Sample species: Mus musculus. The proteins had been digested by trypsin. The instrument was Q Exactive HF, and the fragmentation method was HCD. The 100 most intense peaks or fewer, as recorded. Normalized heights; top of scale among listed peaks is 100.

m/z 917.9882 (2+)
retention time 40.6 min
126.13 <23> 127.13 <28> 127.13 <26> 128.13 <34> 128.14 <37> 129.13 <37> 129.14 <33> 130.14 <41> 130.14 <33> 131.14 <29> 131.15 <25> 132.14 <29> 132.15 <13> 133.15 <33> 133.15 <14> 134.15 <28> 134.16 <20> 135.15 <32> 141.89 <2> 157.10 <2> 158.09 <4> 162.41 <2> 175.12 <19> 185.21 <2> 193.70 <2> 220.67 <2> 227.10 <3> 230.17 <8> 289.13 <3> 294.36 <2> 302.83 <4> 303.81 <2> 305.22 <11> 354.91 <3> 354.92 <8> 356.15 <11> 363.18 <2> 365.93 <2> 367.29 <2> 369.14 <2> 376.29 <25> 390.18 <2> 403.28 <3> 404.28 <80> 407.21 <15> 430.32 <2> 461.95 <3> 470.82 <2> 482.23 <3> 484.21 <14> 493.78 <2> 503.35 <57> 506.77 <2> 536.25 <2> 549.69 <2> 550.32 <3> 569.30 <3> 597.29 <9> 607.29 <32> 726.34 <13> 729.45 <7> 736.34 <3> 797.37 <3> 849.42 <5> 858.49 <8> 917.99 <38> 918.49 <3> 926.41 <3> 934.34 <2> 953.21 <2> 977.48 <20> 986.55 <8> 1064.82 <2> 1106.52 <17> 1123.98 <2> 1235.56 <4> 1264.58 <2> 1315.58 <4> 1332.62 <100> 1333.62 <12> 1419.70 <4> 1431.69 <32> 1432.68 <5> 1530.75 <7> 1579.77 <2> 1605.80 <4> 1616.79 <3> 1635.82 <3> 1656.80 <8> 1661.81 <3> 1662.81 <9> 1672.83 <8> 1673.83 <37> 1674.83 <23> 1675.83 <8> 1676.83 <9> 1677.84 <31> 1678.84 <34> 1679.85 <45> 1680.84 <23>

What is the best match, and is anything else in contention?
{"(tmtpro)-VVPEEQLEAETMR": 0.99}

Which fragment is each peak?
m/z 126.13: reporter ion
m/z 127.13: reporter ion
m/z 127.13: reporter ion
m/z 128.13: reporter ion
m/z 128.14: reporter ion
m/z 129.13: reporter ion
m/z 129.14: reporter ion
m/z 130.14: reporter ion
m/z 130.14: reporter ion
m/z 131.14: reporter ion
m/z 131.15: reporter ion
m/z 132.14: reporter ion
m/z 132.15: reporter ion
m/z 133.15: reporter ion
m/z 133.15: reporter ion
m/z 134.15: reporter ion
m/z 134.16: reporter ion
m/z 135.15: reporter ion
m/z 158.09: y1-NH3
m/z 175.12: y1
m/z 227.10: PE internal
m/z 289.13: y2-NH3
m/z 305.22: tag ion
m/z 356.15: PEE internal
m/z 376.29: a1
m/z 390.18: y3-NH3
m/z 404.28: b1
m/z 407.21: y3
m/z 484.21: PEEQ internal
m/z 503.35: b2
m/z 536.25: y4
m/z 597.29: PEEQL internal
m/z 607.29: y5
m/z 726.34: PEEQLE internal
m/z 729.45: b4
m/z 736.34: y6
m/z 849.42: y7
m/z 858.49: b5
m/z 917.99: p^2
m/z 918.49: p^2 13C
m/z 977.48: y8
m/z 986.55: b6
m/z 1106.52: y9
m/z 1235.56: y10
m/z 1315.58: y11-NH3
m/z 1332.62: y11
m/z 1333.62: y11 13C
m/z 1431.69: y12
m/z 1432.68: y12 13C

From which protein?
Enoyl-CoA hydratase domain-containing protein 3, mitochondrial (Echdc3, Q9D7J9), residues 223 to 235.

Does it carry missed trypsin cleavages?
Zero.

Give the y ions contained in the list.
y1, y3, y4, y5, y6, y7, y8, y9, y10, y11 and y12.

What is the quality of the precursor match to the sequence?
The m/z should be 917.9806 in theory, so the error is +8.2 ppm.